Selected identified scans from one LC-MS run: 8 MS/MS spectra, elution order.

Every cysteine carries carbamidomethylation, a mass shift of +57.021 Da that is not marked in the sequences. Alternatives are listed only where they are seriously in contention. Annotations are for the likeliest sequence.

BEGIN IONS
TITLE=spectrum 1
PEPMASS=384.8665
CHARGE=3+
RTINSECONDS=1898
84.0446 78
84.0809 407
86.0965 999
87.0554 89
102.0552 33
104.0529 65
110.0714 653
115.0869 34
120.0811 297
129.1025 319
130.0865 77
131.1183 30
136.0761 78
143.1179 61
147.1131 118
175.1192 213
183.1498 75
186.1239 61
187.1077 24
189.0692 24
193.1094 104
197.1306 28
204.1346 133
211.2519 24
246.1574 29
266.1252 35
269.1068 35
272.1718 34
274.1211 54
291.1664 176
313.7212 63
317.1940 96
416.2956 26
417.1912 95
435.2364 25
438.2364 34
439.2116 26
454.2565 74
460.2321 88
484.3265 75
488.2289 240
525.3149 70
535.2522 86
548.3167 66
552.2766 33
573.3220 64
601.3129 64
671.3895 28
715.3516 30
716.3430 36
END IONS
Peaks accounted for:
- y(1)+ +K, 147.1131
- y(2)+ +G, 204.1346
- y(3)+ +S, 291.1664
- y(4)+ +F, 438.2364
- y(5)+ +N, 552.2766
- b(3)+ +MRE, 417.1912
- b(4)+ +A, 488.2289
- b(5)+ +L, 601.3129
- b(6)+ +N, 715.3516
- y(1)-H2O+, 129.1025
- y(1)-NH3+, 130.0865
- y(2)-H2O+, 186.1239
- y(2)-NH3+, 187.1077
- y(5)-NH3+, 535.2522
- a(4)+, 460.2321
- a(5)+, 573.3220
- Imm-E-H2O, 84.0446
- Imm-K-NH3, 84.0809
- Imm-L/I, 86.0965
- Imm-N, 87.0554
- Imm-E, 102.0552
- Imm-M, 104.0529
- Imm-F, 120.0811
Rank 1: MREALNFSGK [0.99]

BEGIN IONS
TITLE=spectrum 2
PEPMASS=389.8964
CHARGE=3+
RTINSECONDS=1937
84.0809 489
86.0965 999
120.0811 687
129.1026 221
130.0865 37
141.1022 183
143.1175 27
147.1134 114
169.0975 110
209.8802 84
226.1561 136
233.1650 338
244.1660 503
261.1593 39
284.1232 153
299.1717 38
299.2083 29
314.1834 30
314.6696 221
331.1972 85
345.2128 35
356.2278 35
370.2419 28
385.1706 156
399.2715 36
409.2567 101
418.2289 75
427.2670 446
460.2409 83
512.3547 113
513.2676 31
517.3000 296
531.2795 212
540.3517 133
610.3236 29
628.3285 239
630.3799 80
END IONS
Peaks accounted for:
- y(1)+ +K, 147.1134
- y(2)+ +P, 244.1660
- y(3)+ +T, 345.2128
- y(4)+ +D, 460.2409
- y(5)+ +A, 531.2795
- y(6)+ +P, 628.3285
- y(6)++, 314.6696
- b(3)+ +KGL, 299.2083
- b(4)+ +A, 370.2419
- b(5)+ +G, 427.2670
- b(6)+ +I, 540.3517
- y(1)-H2O+, 129.1026
- y(1)-NH3+, 130.0865
- y(2)-H2O+, 226.1561
- y(5)-H2O+, 513.2676
- y(6)-H2O+, 610.3236
- b(2)-NH3+, 169.0975
- b(3)-H2O++, 141.1022
- b(5)-H2O+, 409.2567
- a(5)+, 399.2715
- a(6)+, 512.3547
- int. PAD, 284.1232
- int. GLAG, 299.1717
- int. PADT, 385.1706
- Imm-K-NH3, 84.0809
- Imm-L/I, 86.0965
Rank 1: KGLAGIPADTPK [0.99]

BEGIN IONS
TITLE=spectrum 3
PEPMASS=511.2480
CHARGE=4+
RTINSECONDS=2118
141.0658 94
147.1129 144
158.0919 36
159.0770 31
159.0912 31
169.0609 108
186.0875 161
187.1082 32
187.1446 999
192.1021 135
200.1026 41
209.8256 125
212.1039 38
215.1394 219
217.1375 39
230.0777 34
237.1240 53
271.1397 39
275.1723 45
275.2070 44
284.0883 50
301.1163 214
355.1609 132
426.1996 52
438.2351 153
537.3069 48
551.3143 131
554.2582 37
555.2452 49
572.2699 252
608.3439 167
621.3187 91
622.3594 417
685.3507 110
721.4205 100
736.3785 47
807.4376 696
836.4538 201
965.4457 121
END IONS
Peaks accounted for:
- y(1)+ +K, 147.1129
- y(2)+ +K, 275.2070
- y(4)+ +CW, 621.3187
- y(8)+, 965.4457
- b(5)+, 572.2699
- b(6)+ +I, 685.3507
- b(4)-NH3+, 426.1996
- b(5)-H2O+, 554.2582
- b(5)-NH3+, 555.2452
- Imm-W, 159.0912
Rank 1: KGEQEIQYTGTADCWKK [0.90]
Looks chimeric with: TIAQAVYGAK, charge 2, m/z 511.29; its peaks: b(2)+ 215.1394, y(3)+ 275.1723, y(4)+ 438.2351, y(5)+ 537.3069, y(6)+ 608.3439, y(8)+ 807.4376

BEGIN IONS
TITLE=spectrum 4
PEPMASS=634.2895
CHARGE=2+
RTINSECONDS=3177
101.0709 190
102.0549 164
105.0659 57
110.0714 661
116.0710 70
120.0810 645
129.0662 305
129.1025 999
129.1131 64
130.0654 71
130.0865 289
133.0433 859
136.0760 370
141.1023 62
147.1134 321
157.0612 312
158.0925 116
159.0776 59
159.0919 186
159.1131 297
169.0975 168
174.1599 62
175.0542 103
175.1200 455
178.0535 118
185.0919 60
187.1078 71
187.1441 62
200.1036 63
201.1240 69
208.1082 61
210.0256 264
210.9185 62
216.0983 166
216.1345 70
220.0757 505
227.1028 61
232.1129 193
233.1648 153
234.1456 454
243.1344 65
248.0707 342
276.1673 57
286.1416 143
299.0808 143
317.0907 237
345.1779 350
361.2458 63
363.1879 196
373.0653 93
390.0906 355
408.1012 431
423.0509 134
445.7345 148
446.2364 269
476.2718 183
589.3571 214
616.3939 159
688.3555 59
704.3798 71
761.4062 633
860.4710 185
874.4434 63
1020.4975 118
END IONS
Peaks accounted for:
- y(1)+ +K, 147.1134
- y(2)+ +S, 234.1456
- y(3)+ +E, 363.1879
- y(4)+ +L, 476.2718
- y(5)+ +L, 589.3571
- y(6)+ +D, 704.3798
- y(7)+ +G, 761.4062
- y(8)+ +V, 860.4710
- y(9)+ +C, 1020.4975
- b(2)+ +CS, 248.0707
- b(3)+ +C, 408.1012
- y(1)-H2O+, 129.1025
- y(1)-NH3+, 130.0865
- y(2)-H2O+, 216.1345
- y(3)-H2O+, 345.1779
- b(3)-H2O+, 390.0906
- a(1)+, 133.0433
- a(2)+, 220.0757
- int. GDL, 286.1416
- Imm-E, 102.0549
Rank 1: CSCVGDLLESK [0.99]

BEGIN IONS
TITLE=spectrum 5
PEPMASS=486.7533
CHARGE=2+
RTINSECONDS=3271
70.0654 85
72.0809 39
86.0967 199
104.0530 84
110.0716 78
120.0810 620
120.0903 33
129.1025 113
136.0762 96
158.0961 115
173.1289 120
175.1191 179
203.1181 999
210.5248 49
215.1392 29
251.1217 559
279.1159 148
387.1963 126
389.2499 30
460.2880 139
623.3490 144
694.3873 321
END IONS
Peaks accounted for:
- y(1)+ +R, 175.1191
- y(3)+ +TL, 389.2499
- y(4)+ +A, 460.2880
- y(5)+ +Y, 623.3490
- y(6)+ +A, 694.3873
- b(2)+ +FM, 279.1159
- a(2)+, 251.1217
- int. TL, 215.1392
- Imm-L/I, 86.0967
- Imm-M, 104.0530
- Imm-F, 120.0810
- Imm-Y, 136.0762
Rank 1: FMAYATLR [0.99]

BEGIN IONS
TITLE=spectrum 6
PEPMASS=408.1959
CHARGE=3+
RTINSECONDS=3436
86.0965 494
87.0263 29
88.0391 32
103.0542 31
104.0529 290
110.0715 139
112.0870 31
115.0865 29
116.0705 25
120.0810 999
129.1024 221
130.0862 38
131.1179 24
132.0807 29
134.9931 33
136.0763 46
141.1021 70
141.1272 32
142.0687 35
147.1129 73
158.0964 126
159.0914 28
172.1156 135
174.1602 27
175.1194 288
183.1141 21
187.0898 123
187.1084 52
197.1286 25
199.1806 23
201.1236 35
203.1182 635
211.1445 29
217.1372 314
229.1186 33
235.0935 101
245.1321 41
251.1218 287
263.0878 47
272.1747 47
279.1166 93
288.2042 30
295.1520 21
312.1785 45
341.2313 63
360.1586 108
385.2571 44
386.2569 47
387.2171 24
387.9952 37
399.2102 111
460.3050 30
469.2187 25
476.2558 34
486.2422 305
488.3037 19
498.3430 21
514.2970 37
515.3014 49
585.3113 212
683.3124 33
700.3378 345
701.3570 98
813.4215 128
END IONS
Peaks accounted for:
- y(1)+ +R, 175.1194
- y(2)+ +H, 312.1785
- y(3)+ +S, 399.2102
- y(4)+ +S, 486.2422
- y(5)+ +V, 585.3113
- y(6)+ +D, 700.3378
- y(7)+ +L, 813.4215
- b(2)+ +FM, 279.1166
- y(2)-NH3+, 295.1520
- y(4)-NH3+, 469.2187
- y(6)-NH3+, 683.3124
- a(2)+, 251.1218
- int. VS, 187.1084
- int. LD-CO, 201.1236
- int. ML-CO, 217.1372
- int. LD, 229.1186
- int. MM-CO, 235.0935
- int. ML, 245.1321
- int. MM, 263.0878
- int. MLD, 360.1586
- Imm-L/I, 86.0965
- Imm-D, 88.0391
- Imm-M, 104.0529
- Imm-H, 110.0715
- Imm-R-NH3, 112.0870
- Imm-F, 120.0810
Rank 1: FMMLDVSSHR [0.99]

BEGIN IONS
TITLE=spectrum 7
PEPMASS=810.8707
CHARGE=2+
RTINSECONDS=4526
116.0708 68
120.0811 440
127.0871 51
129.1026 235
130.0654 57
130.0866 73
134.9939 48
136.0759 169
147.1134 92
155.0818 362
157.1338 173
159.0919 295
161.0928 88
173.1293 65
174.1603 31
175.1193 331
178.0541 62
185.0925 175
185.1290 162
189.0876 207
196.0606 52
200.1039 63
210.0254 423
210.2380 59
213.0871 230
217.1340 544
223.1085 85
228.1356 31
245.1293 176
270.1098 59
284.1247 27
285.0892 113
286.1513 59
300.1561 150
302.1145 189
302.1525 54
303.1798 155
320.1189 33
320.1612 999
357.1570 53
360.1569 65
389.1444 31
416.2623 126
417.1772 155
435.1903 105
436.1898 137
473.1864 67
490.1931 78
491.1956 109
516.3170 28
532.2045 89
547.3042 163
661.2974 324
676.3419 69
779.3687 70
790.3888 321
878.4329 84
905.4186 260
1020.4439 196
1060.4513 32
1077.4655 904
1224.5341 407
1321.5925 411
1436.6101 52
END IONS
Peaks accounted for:
- y(1)+ +R, 175.1193
- y(2)+ +Q, 303.1798
- y(3)+ +L, 416.2623
- y(4)+ +M, 547.3042
- y(5)+ +E, 676.3419
- y(6)+ +N, 790.3888
- y(7)+ +D, 905.4186
- y(8)+ +D, 1020.4439
- y(9)+ +G, 1077.4655
- y(10)+ +F, 1224.5341
- y(11)+ +P, 1321.5925
- y(11)++, 661.2974
- y(12)+ +D, 1436.6101
- b(2)+ +IA, 185.1290
- b(3)+ +D, 300.1561
- y(2)-NH3+, 286.1513
- a(2)+, 157.1338
- int. DP-CO, 185.0925
- int. DP, 213.0871
- int. PF-CO, 217.1340
- int. PF, 245.1293
- int. ADP, 284.1247
- int. PFG, 302.1525
- int. DPF, 360.1569
- int. DPFG, 417.1772
- int. PFGDD, 532.2045
- Imm-F, 120.0811
Rank 1: IADPFGDDNEMLQR [0.99]

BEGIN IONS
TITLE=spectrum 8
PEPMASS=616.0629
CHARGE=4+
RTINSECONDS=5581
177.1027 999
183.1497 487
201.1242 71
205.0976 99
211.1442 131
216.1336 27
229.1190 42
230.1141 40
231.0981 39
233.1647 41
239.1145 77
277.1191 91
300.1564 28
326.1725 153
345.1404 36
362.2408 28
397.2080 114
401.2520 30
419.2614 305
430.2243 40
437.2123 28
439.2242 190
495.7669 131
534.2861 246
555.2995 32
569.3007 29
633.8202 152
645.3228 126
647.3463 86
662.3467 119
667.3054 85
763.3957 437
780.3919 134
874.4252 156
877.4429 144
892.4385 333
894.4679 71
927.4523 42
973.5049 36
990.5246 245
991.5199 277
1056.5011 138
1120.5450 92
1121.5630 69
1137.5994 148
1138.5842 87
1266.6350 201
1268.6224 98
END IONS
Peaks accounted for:
- y(3)+ +SKK, 362.2408
- y(4)+ +G, 419.2614
- y(5)+ +D, 534.2861
- y(6)+ +Q, 662.3467
- y(7)+ +T, 763.3957
- y(8)+ +E, 892.4385
- y(10)+ +EV, 1120.5450
- y(15)++, 874.4252
- b(2)+ +GF, 205.0976
- y(4)-H2O+, 401.2520
- y(6)-NH3+, 645.3228
- y(9)-H2O+, 973.5049
- a(2)+, 177.1027
- int. PI-CO, 183.1497
- int. ID-CO, 201.1242
- int. PI, 211.1442
- int. SK, 216.1336
- int. ID, 229.1190
- int. TQ, 230.1141
- int. TE, 231.0981
- int. HT, 239.1145
- int. FE, 277.1191
- int. IDA, 300.1564
- int. PID, 326.1725
- int. TQD, 345.1404
- int. PIDA, 397.2080
- int. DALH, 437.2123
Rank 1: GFPIDALHTELFEVETQDGSKK [0.90]

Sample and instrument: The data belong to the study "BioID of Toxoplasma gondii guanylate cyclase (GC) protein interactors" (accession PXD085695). Taxonomy: Toxoplasma gondii RH. The study looks for proteins that interact with the Toxoplasma gondii guanylate cyclase (GC) complex using BioID proximity labeling. Tachyzoites expressing endogenously tagged GC-BirA-3HA and parental untagged tachyzoites were labeled with biotin, and biotinylated proteins were captured on streptavidin beads and identified by LC-MS/MS, with two biological replicates per line. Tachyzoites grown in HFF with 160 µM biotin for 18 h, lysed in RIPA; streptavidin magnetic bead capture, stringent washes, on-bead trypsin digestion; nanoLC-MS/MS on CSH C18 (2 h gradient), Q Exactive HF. Sample conditions: strain: RH; material: tachyzoites (purified from human foreskin fibroblasts); treatment: biotin 160 µM; time: 18 h; medium: D10 medium on human foreskin fibroblasts; extract: streptavidin pull-down of biotinylated proteins, on-bead trypsin digest. Protein digestion was performed with trypsin.